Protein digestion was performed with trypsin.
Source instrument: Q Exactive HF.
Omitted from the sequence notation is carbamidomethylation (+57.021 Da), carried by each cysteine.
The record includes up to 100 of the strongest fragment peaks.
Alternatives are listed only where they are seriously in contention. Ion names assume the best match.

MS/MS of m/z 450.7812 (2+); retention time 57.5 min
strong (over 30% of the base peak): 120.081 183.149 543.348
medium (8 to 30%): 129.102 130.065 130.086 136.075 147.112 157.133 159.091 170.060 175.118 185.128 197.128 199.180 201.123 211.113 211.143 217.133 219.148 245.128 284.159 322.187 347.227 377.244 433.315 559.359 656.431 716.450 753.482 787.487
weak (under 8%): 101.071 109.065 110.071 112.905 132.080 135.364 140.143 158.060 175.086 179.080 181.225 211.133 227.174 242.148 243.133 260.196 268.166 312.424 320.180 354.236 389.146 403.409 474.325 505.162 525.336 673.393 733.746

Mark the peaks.
y1 +K 147.112 | y2 +L 260.196 | y3 +S 347.227 | y5 +PV 543.348 | y6 +I 656.431 | y7 +P 753.482 | y7^2 377.244 | b2 +FP 245.128 | y1-H2O 129.102 | y1-NH3 130.086 | y5-H2O 525.336 | a2 217.133 | internal PI-CO 183.149 | internal PV 197.128 | internal SL 201.123 | internal PI 211.143 | internal PVS 284.159 | F immonium 120.081

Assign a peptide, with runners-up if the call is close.
FPIPVSLK
P(correct): 0.99
Next best: none

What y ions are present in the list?
y1, y2, y3, y5, y6 and y7.

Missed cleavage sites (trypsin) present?
Zero missed sites.

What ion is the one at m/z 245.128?
That peak, m/z 245.128, is b2: the first 2 residues (FP), charge 1+.

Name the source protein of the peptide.
Ribosomal L1 domain-containing protein 1 (LOC116304089, A0A6P8IRK3, Actinia tenebrosa), residues 154 to 161.